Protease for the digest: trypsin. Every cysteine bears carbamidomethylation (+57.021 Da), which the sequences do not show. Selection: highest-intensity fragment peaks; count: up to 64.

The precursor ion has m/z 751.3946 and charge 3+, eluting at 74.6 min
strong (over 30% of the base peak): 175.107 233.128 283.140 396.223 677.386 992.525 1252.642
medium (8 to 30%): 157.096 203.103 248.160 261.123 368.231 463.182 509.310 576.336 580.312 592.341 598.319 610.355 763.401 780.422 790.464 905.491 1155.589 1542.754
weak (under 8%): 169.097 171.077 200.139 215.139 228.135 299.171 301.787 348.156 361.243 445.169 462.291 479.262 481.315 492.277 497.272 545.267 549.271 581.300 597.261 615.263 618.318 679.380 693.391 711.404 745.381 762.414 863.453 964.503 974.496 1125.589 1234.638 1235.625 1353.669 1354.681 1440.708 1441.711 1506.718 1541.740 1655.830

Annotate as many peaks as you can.
- y11, 1252.642
- y9, 992.525
- internal PANI, 396.223
- y6, 677.386
- a2, 175.107
- internal PY-CO, 233.128
- internal PAN, 283.140
- y10, 1155.589
- b2, 203.103
- y8, 905.491
- y7, 790.464
- internal PANII, 509.310
- internal PY, 261.123
- y2, 248.160
- internal PANIIT, 610.355
- b6, 598.319
- internal PYSD, 463.182
- y5, 576.336
- b6-H2O, 580.312
- internal PA, 169.097
- b6-NH3, 581.300
- y4, 462.291
- y11-NH3, 1235.625
- internal IT, 215.139
- internal NI, 228.135
- b7-H2O, 693.391
- y13 iso1, 1441.711
- internal NI-CO, 200.139
- y13, 1440.708
- b7, 711.404
- y11-NH3^2+, 618.318
- y11-H2O, 1234.638
- internal PYS, 348.156
- internal ANI, 299.171
- y3, 361.243
- precursor-H2O^3+, 745.381

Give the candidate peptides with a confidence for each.
TTPANIITSTPYSDLTNTLTK [99%]

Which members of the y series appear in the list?
y2, y3, y4, y5, y6, y7, y8, y9, y10, y11 and y13.

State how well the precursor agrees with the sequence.
The expected m/z is 751.3934, making the error +1.6 ppm.